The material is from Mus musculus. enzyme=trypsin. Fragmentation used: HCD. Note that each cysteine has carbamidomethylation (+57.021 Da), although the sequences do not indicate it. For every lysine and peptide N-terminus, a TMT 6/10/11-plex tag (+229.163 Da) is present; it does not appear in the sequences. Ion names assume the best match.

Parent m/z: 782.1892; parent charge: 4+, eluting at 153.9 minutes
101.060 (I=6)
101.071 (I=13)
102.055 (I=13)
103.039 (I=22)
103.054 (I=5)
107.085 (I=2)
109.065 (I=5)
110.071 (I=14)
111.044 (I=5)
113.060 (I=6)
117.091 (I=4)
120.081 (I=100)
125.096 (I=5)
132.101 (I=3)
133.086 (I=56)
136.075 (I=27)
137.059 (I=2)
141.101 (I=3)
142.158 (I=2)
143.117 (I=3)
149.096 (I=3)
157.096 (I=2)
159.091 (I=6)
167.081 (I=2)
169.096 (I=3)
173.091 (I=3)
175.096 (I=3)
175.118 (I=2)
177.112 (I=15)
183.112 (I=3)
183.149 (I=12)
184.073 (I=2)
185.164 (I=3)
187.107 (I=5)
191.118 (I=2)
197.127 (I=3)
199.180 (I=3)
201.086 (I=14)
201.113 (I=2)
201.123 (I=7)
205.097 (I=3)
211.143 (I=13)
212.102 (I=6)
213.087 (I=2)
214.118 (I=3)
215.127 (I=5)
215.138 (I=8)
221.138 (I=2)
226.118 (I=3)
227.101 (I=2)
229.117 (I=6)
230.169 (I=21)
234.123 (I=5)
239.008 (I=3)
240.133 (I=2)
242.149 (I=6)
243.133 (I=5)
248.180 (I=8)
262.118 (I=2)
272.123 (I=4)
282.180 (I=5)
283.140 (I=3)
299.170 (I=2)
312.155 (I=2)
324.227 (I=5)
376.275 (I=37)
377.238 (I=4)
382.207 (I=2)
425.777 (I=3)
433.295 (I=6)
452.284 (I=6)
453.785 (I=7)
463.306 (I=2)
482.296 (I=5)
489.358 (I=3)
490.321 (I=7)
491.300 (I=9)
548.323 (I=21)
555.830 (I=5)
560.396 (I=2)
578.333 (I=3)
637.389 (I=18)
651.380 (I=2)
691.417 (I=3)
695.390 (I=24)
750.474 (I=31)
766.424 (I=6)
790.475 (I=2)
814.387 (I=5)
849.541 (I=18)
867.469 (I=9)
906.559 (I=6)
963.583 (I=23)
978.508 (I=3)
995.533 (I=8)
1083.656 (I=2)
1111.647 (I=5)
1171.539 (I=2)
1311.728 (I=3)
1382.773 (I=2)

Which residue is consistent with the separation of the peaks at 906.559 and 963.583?
Observed difference: 57.024. Matching residue: glycine (G). Residue mass: 57.021.

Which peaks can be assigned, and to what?
y1 (376.275); y2 (491.300); y3 (548.323); y4 (695.390); y5 (766.424); y6 (867.469); y7 (995.533); b1 (377.238); b2 (490.321); b3 (637.389); b4 (750.474); b5 (849.541); b6 (906.559); b7 (963.583); y7-NH3 (978.508); internal VGG (214.118); internal GGF (262.118); internal AEA (272.123); internal APL (282.180); internal QAV (299.170); internal PLL (324.227); internal PLLQ (452.284); internal PLLQQA (651.380); Imm-Q (101.071); Imm-E (102.055); Imm-F (120.081); whole tag (230.169)

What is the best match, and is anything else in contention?
FLFLVGGFAEAPLLQQAVQTAFGDK - 0.99

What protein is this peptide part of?
Heat shock 70 kDa protein 12A (Hspa12a, Q8K0U4), residues 477 to 501.